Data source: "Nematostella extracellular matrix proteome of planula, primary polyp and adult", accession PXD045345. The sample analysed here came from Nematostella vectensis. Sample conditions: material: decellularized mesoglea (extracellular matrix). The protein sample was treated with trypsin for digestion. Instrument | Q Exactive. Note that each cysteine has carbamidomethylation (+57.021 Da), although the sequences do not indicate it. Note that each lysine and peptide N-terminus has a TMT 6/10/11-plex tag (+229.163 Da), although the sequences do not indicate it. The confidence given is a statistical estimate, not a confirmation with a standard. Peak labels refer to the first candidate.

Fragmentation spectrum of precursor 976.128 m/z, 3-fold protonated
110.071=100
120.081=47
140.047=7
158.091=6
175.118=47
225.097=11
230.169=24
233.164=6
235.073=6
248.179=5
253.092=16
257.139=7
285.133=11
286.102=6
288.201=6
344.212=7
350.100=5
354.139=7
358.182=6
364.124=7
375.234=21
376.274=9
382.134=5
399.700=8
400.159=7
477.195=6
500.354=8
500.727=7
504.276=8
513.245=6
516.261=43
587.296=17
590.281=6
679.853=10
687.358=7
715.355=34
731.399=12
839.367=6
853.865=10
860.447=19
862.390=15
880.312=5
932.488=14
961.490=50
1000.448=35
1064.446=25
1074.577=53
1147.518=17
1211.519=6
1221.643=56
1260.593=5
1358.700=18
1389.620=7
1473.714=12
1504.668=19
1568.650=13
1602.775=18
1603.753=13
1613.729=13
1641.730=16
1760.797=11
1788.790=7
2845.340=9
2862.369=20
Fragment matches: 175.118 y1 +R, 288.201 y2 +I, 375.234 y3 +S, 504.276 y4 +E, 731.399 y6 +QV, 860.447 y7 +E, 961.490 y8 +T, 1074.577 y9 +L, 1221.643 y10 +F, 1358.700 y11 +H, 679.853 y11(2+), 1602.775 y13 +ED, 344.212 b1 +N, 516.261 b3 +GD, 587.296 b4 +A, 715.355 b5 +Q, 862.390 b6 +M[+15.9949], 1064.446 b8 +SD, 1211.519 b9 +F, 158.091 y1-17, 1000.448 b8-64, 1147.518 b9-64, 1260.593 b10-64, 1504.668 b12-64, 1641.730 b13-64, 1788.790 b14-64, 687.358 a5, 225.097 internal DH-28, 235.073 internal M[+15.9949]S, 253.092 internal DH, 257.139 internal HF-28, 285.133 internal HF, 350.100 internal M[+15.9949]SD, 364.124 internal EDH-18, 382.134 internal EDH, 400.159 internal DHF, 513.245 internal DHFL, 110.071 imm. H, 120.081 imm. F, 230.169 intact tag
Hits:
- NGDAQM[+15.9949]SDFIEDHFLTEQVESIR 0.99
Molecular formula: C122[13C]4H193N32[15N]O45S; Monoisotopic mass: 2925.3654 Da; Backbone bonds with an ion: 18 of 22; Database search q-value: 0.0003; Source protein: Ferritin (NEMVEDRAFT_v1g191126, A7SLM6); Location: 120-142; Organism: Nematostella vectensis; Stretches of unproven order: G2-D3, S7-D8, E11-D12, Q18-V19